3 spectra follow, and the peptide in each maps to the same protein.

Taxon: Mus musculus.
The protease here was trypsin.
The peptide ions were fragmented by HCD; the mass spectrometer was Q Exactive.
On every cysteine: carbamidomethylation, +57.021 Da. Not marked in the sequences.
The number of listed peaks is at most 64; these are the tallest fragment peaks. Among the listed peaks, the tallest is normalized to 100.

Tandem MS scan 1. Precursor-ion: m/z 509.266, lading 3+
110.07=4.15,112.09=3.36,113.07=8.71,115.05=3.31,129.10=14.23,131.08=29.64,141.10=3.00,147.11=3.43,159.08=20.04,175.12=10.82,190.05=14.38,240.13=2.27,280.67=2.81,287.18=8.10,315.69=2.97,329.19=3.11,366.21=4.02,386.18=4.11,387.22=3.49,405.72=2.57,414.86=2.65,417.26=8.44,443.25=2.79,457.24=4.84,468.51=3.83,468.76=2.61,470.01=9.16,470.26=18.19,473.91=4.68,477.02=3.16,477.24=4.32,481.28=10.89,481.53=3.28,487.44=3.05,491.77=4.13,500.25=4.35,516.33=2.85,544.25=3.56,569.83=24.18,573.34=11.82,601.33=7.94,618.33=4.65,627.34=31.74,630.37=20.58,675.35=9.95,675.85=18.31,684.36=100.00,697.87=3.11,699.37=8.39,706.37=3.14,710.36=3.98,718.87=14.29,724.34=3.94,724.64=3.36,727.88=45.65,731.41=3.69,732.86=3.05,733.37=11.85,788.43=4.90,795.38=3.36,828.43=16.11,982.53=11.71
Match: ASNDRPPGTGGVK(gg)R
How sure: 0.99
Peak labels:
112.09  R-NH3 immonium
115.05  int GG
131.08  a2
159.08  b2
175.12  y1
287.18  y4++
315.69  y5++
366.21  y6++
386.18  int NDR
417.26  y2
443.25  y8++
491.77  y9++
516.33  y3
544.25  b5
569.83  y10++
573.34  y4
618.33  y11-H2O++
627.34  y11++
630.37  y5
675.35  y12-H2O++
675.85  y12-NH3++
684.36  y12++
718.87  y13-H2O++
727.88  y13++
731.41  y6
788.43  y7
795.38  b8
982.53  y9

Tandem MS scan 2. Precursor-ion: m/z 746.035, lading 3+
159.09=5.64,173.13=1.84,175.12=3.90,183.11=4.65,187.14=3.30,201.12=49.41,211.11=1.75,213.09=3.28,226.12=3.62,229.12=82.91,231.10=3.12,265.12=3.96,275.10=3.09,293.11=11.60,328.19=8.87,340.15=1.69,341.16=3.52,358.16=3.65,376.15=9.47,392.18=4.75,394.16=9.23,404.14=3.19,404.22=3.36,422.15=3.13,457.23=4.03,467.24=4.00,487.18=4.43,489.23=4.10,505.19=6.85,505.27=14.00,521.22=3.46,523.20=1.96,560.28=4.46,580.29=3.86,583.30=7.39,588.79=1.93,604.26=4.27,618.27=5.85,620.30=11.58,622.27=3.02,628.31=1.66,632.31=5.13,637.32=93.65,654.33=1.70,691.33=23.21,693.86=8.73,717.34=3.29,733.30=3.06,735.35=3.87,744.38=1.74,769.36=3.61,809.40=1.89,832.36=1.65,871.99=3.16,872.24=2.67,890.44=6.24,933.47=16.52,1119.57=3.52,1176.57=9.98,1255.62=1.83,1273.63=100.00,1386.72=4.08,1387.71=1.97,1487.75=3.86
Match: VEVEYETLPGWK(gg)ADTTGAR
How sure: 0.99
Peak labels:
159.09  W immonium
175.12  y1
201.12  a2
211.11  b2-H2O
213.09  int ET-H2O
229.12  b2
231.10  int ET
265.12  int EY-CO
275.10  int EY-H2O
293.11  int EY
328.19  b3
340.15  int EVE-H2O
341.16  int PGW
358.16  int EVE
376.15  int YET-H2O
392.18  int VEY
394.16  int YET
404.14  int EYE-H2O
404.22  y4
422.15  int EYE
457.23  b4
467.24  y8++
505.27  y5
521.22  int EVEY
523.20  int EYET
560.28  y9++
583.30  int PGWK(gg)
588.79  y10++
620.30  b5
628.31  y11-H2O++
637.32  y11++
654.33  int PGWK(gg)A
691.33  y7
693.86  y12++
744.38  y13++
769.36  int PGWK(gg)AD
832.36  b7-H2O
890.44  y15++
933.47  y8
1176.57  y10
1255.62  y11-H2O
1273.63  y11
1386.72  y12
1487.75  y13

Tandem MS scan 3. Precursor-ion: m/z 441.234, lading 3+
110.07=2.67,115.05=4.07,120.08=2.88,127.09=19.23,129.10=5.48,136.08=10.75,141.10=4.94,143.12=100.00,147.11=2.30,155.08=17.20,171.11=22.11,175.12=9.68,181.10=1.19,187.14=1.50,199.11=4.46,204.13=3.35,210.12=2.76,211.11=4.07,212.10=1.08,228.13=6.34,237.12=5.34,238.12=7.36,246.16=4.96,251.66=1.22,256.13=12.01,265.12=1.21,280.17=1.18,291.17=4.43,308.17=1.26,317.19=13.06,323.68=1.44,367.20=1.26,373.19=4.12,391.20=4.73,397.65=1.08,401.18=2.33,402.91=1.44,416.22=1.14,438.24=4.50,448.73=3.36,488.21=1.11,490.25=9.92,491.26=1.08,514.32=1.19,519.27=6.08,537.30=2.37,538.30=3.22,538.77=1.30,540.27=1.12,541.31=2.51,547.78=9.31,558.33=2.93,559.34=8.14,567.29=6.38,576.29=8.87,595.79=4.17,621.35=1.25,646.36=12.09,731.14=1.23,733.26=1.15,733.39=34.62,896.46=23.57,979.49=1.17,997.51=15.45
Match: GIGPTYSSK(gg)AAR
How sure: 0.99
Peak labels:
127.09  int GP-CO
136.08  Y immonium
143.12  a2
155.08  int GP
171.11  b2
175.12  y1
181.10  int PT-H2O
199.11  int PT
210.12  b3-H2O
228.13  b3
237.12  int TY-CO
238.12  int GPT-H2O
246.16  y2
256.13  int GPT
265.12  int TY
280.17  y4++
317.19  y3
323.68  y5++
367.20  y6++
448.73  y7++
490.25  y8-H2O++
538.77  b10++
547.78  y9++
559.34  y4
567.29  y10-H2O++
576.29  y10++
646.36  y5
733.39  y6
896.46  y7
979.49  y8-H2O
997.51  y8

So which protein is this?
Adenylosuccinate synthetase isozyme 1 (Adss1, P28650).

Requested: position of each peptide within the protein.
ASNDRPPGTGGVKR (6-19), GIGPTYSSKAAR (166-177), VEVEYETLPGWKADTTGAR (399-417).

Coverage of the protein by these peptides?
Covered: 45 of 457 residues = 10%.